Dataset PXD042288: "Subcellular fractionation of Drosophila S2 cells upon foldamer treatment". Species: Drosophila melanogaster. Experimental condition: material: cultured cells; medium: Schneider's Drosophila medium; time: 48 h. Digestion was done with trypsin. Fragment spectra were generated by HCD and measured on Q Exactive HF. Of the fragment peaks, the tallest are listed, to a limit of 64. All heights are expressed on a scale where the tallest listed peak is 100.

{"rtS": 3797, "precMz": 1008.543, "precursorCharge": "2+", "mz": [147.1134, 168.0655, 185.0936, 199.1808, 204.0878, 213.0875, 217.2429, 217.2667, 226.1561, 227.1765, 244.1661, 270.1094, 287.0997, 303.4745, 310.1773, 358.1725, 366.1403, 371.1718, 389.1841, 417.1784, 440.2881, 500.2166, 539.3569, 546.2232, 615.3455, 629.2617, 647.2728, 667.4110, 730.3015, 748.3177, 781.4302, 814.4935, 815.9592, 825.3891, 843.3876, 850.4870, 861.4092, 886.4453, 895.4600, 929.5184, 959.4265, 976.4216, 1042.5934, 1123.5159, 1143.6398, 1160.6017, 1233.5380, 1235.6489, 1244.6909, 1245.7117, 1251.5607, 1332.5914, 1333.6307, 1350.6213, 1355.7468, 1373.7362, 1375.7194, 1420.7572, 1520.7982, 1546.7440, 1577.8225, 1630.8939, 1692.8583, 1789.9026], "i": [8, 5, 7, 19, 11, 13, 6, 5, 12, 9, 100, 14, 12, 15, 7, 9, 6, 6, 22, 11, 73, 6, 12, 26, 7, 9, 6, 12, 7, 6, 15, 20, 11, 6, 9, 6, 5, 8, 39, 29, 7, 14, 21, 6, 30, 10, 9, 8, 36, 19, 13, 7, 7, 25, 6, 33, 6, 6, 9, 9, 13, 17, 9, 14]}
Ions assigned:
* 147.1134 = y_1 +K
* 244.1661 = y_2 +P
* 440.2881 = y_4 +PV
* 539.3569 = y_5 +V
* 667.4110 = y_7 +GA
* 814.4935 = y_8 +F
* 929.5184 = y_9 +D
* 1042.5934 = y_10 +L
* 1143.6398 = y_11 +T
* 1244.6909 = y_12 +T
* 1373.7362 = y_13 +E
* 1520.7982 = y_14 +F
* 1577.8225 = y_15 +G
* 1692.8583 = y_16 +D
* 1789.9026 = y_17 +P
* 895.4600 = y_17^2+
* 227.1765 = b_2 +LL
* 226.1561 = y_2-18
* 886.4453 = y_17-18^2+
* 199.1808 = a_2
* 185.0936 = int. PD-28
* 213.0875 = int. PD
* 270.1094 = int. PDG
* 417.1784 = int. PDGF
* 546.2232 = int. PDGFE
* 647.2728 = int. PDGFET
Sequences that fit: {"LLPDGFETTLDFGAVPVPK": "99%"}
Mods: none; Calculated monoisotopic mass: 2015.0615 Da; Matched intensity: 62%; Bond coverage: 15 of 18; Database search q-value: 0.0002